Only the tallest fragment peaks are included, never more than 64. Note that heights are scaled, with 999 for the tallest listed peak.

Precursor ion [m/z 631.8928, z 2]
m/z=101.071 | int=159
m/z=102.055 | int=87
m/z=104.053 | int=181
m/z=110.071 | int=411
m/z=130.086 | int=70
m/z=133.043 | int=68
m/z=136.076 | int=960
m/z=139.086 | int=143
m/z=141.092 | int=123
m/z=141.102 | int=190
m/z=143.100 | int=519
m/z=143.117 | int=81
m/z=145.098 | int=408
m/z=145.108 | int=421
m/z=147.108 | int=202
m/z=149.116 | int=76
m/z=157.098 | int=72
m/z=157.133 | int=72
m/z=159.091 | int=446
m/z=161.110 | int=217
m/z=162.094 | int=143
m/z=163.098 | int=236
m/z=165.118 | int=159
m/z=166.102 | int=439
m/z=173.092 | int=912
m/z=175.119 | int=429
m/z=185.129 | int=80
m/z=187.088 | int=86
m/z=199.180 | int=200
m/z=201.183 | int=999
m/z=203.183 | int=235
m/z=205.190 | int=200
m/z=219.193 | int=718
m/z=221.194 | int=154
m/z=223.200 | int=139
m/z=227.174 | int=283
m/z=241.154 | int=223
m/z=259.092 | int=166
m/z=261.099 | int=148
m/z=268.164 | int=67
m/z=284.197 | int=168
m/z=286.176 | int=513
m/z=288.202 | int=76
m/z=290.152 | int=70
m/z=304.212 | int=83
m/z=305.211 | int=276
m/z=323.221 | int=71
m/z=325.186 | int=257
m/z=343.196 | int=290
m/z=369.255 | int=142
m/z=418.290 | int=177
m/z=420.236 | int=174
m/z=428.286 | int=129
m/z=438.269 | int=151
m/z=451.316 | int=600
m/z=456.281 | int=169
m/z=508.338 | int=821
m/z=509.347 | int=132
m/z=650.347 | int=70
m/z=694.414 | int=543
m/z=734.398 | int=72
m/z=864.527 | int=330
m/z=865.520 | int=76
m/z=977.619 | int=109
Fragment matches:
| m/z | ion |
|---|---|
| 451.32 | y1 +K[iTRAQ8plex] |
| 508.34 | y2 +G |
| 694.41 | y3 +W |
| 864.53 | y5 +GL |
| 977.62 | y6 +L |
| 173.09 | b2 +TA |
| 286.18 | b3 +I |
| 456.28 | b5 +LG |
| 268.16 | b3-H2O |
| 438.27 | b5-H2O |
| 145.10 | a2 |
| 428.29 | a5 |
| 284.20 | int ILG |
| 159.09 | imm. W |
| 305.21 | cleaved tag |
Interpretation: TAILGLWGK[iTRAQ8plex]
Estimated confidence: 0.99
Modified residues: an iTRAQ 8-plex tag on K9 | Monoisotopic mass: 1261.7701 Da | Error: +0.7 ppm | Share of listed intensity explained: 34% | Cleavages seen: 7 of 8 | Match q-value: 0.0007 | From protein: Beta globin (Q8JH87) | Taxon: Ctenopharyngodon idella | Observed mass: 1261.771 Da | Order not shown by the fragments: T1-A2

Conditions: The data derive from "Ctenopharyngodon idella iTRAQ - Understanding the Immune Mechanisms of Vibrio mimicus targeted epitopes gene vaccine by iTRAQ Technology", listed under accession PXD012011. In terms of species, the sample is from Ctenopharyngodon idella. Proteins were subjected to digestion with trypsin. Measured on Q Exactive.